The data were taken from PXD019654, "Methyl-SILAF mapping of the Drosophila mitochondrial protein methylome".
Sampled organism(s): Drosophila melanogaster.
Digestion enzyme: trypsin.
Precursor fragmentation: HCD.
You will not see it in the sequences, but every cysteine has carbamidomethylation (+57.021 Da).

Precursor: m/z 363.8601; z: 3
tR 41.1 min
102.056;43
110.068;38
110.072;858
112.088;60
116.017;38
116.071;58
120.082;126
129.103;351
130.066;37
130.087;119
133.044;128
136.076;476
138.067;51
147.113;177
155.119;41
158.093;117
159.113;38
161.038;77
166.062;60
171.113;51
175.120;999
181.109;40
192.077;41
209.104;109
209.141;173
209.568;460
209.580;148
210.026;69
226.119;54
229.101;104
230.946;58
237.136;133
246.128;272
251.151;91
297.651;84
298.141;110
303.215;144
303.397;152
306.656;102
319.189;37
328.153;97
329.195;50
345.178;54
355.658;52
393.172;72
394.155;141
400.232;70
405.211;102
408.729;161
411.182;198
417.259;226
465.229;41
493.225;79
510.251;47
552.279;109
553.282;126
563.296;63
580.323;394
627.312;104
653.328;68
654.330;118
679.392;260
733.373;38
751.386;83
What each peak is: 175.120 is y1, 110.072 is imm H, 136.076 is imm Y, 580.323 is y4, 246.128 is a2, 679.392 is y5, 417.259 is y3, 411.182 is b3, 209.141 is HV-CO internal, 408.729 is y6++, 303.215 is y2, 237.136 is HV internal, 133.044 is a1, 158.093 is y1-NH3, 328.153 is b5-H2O++, 251.151 is IH internal, 393.172 is b3-H2O, 400.232 is y3-NH3, 563.296 is y4-NH3, 112.088 is imm R-NH3, 510.251 is b4
Leading candidate: CIHVYNKR
Match confidence: 99%
Modified residues: only the fixed ones | Molecular formula: C47H76N16O12S | Explained intensity: 56% | Bond coverage: 6 of 7 | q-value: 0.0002 | Source protein: Large ribosomal subunit protein uL14m (mRpL14, Q9W4Z2) | Protein positions: 65-72 | Species: Drosophila melanogaster | Precursor neutral mass: 1088.558 Da | Stretches of unproven order: C1-I2